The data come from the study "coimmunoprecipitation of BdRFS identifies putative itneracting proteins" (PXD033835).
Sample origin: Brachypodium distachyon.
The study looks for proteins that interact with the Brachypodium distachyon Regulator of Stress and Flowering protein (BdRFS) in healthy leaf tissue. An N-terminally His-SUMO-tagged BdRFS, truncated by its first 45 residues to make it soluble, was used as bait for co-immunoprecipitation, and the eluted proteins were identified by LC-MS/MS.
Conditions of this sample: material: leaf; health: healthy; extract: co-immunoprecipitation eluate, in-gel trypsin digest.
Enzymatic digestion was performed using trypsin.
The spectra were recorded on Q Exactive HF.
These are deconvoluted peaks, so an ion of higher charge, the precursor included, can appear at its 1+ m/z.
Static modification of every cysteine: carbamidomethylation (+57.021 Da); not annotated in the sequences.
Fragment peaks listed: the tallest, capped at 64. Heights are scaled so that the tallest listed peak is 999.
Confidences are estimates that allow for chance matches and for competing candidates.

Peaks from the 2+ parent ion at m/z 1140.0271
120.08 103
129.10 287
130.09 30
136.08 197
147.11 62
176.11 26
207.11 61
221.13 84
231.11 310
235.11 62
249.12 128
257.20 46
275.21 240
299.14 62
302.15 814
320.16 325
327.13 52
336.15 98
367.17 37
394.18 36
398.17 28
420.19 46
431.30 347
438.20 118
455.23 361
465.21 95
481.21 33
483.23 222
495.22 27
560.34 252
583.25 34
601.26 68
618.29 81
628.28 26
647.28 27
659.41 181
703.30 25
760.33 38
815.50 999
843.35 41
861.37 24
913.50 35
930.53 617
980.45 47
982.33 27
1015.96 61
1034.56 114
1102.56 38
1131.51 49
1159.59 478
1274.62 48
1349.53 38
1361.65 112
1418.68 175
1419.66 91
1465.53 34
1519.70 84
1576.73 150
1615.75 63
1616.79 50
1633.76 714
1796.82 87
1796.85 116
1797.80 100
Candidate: FTAYYGGTGSDGGDDGVVEGVKK, 99%
Modified residues: none; Chemical formula: C99H147N25O37; Precursor mass error: +0.3 ppm; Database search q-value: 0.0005; From protein: Uncharacterized protein (LOC100827723, I1IQE0); Organism: Brachypodium distachyon; Precursor neutral mass: 2278.040 Da; Order not fixed by the main ion series: F1-T2, G13-D14, G16-V17, G20-V21
Peaks accounted for: 815.50: y8+, 302.15: b3-H2O+, 1633.76: y18+, 930.53: y9+, 1159.59: y12+, 455.23: a4+, 431.30: y4+, 320.16: b3+, 231.11: b2-H2O+, 129.10: y1-H2O+, 560.34: y5+, 275.21: y2+, 483.23: b4+, 136.08: immonium Y, 659.41: y6+, 1418.68: y15+, 1576.73: y17+, 249.12: b2+, 1361.65: y14+, 120.08: immonium F, 336.15: TAY internal, 465.21: b4-H2O+, 1796.82: y19+, 221.13: a2+, 1519.70: y16+, 1615.75: y18-H2O+, 235.11: AY internal, 299.14: YY-CO internal, 147.11: y1+, 1015.96: y21++, 207.11: AY-CO internal, 327.13: YY internal, 1131.51: p-NH3++, 1274.62: y13+, 980.45: y20++, 257.20: y2-H2O+, 843.35: b8-H2O+, 1102.56: y11+, 760.33: b7+, 1349.53: b14+, 913.50: y9-NH3+, 130.09: y1-NH3+, 398.17: AYY internal, 628.28: b5-H2O+, 861.37: b8+